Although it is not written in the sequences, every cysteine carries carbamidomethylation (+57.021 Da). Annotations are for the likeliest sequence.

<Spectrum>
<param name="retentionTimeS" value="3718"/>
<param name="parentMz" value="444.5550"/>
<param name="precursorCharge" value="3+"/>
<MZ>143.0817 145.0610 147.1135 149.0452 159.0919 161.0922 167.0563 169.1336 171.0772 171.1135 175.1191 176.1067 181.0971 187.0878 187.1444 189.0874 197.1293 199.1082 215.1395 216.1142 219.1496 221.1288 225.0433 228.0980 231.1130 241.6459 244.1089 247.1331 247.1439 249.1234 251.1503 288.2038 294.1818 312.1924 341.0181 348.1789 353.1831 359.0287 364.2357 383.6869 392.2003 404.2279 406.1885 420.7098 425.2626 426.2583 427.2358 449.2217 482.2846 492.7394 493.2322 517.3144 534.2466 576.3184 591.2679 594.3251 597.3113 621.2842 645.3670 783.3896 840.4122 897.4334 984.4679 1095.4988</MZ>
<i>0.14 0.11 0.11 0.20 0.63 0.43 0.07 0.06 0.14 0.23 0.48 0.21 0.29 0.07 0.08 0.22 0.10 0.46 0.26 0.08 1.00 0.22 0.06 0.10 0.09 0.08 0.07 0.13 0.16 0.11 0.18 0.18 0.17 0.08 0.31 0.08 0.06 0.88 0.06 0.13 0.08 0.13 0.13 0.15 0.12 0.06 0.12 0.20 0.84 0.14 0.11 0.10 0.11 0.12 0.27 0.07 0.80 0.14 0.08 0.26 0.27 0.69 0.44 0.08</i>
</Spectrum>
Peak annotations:
175.1191,y1
288.2038,y2
425.2626,y3
482.2846,y4
241.6459,y4²⁺
597.3113,y5
783.3896,y6
392.2003,y6²⁺
840.4122,y7
420.7098,y7²⁺
897.4334,y8
449.2217,y8²⁺
984.4679,y9
492.7394,y9²⁺
247.1439,b2
383.6869,y6-NH3²⁺
219.1496,a2
145.0610,internal-SG
161.0922,internal-TS-CO
171.0772,internal-TS-H2O
189.0874,internal-TS
216.1142,internal-GW-CO
221.1288,internal-FT-CO
231.1130,internal-FT-H2O
244.1089,internal-GW
249.1234,internal-FT
159.0919,imm(W)
Ranking: {"VFTSGGWDGHIR": "very high, 99%"}
PTMs: none; Elemental formula: C60H86N18O17; Mass error: +1.0 ppm; Intensity explained: 58%; Backbone bonds with an ion: 10 of 11; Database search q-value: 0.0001; Organism: Bombyx mori; Precursor neutral mass: 1330.643 Da; Order taken from the database: V1-F2
Probably mixed in: HLIETFGGAACR [z=3] - b2 251.1503, b3 364.2357, y3 406.1885, y5 534.2466, y6 591.2679, b5 594.3251

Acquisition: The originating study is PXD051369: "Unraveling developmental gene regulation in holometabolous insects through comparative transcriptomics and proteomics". Derived from Bombyx mori. Conditions of this sample: material: whole animal; time: egg, freshly laid (white); stage: egg. Digestion enzyme: trypsin. MS2 spectra: HCD, acquired on Orbitrap Exploris 480.